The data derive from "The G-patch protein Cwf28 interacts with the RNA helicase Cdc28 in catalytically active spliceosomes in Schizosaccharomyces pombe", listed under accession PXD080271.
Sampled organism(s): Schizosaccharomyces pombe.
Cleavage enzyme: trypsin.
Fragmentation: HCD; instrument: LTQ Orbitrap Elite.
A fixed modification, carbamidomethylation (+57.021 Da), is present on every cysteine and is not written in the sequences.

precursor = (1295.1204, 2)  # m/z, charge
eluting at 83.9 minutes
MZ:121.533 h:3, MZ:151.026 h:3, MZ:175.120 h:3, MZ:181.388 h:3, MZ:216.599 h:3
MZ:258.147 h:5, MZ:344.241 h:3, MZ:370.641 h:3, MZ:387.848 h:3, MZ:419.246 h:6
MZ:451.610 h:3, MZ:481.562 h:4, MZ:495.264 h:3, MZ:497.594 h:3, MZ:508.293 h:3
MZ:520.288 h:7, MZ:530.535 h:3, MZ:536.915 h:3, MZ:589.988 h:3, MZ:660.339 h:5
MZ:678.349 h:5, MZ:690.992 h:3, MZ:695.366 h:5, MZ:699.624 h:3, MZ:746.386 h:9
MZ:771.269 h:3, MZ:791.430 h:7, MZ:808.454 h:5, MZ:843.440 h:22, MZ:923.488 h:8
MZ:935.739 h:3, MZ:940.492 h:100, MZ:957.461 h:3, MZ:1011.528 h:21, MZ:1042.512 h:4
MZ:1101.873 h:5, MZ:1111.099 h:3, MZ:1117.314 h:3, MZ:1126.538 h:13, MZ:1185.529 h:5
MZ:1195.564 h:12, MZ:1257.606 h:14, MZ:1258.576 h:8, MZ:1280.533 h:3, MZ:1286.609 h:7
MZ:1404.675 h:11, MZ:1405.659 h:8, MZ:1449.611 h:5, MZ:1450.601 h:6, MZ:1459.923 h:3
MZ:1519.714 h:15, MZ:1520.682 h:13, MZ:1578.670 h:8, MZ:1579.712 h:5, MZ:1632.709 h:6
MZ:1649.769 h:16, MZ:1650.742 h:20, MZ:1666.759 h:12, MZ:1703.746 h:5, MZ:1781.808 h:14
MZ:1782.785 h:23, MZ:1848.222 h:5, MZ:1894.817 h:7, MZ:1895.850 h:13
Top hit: SLGIN(-nh3)NLLDFDFMDAPPPETLMR
Reliability: 35%
Lower-ranked matches: SLGINN(-nh3)LLDFDFMDAPPPETLMR [35%]
The fragments leave the site open.
Peaks accounted for (top candidate): 175.120 (y1), 258.147 (b3), 419.246 (y3), 520.288 (y4), 678.349 (b7-NH3), 695.366 (b7), 746.386 (y6), 791.430 (b8-NH3), 808.454 (b8), 843.440 (y7), 923.488 (b9), 940.492 (y8), 1011.528 (y9), 1126.538 (y10), 1257.606 (y11), 1286.609 (p-NH3++), 1404.675 (y12), 1519.714 (y13), 1632.709 (b15-NH3), 1649.769 (b15), 1666.759 (y14), 1781.808 (y15)